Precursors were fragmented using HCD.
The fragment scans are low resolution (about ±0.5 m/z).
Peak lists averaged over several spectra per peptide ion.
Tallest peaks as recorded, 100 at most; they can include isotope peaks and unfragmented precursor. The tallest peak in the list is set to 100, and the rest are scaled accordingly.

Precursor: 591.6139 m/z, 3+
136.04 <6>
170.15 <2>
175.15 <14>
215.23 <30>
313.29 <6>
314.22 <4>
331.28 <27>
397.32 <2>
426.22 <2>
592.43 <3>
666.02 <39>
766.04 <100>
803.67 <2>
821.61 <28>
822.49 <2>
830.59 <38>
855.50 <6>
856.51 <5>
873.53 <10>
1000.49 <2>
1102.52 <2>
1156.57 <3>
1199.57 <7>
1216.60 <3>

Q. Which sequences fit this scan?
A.
1) IETVNPMDYTYDRR 99%

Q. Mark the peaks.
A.
- immonium Y, 136.04
- y1, 175.15
- a2, 215.23
- y2-H2O, 313.29
- y2, 331.28
- y10²⁺, 666.02
- y12²⁺, 766.04
- y13-H2O²⁺, 821.61
- y13²⁺, 830.59
- y6-H2O, 855.50
- y6, 873.53
- y8-NH3, 1102.52
- y9-NH3, 1199.57
- y9, 1216.60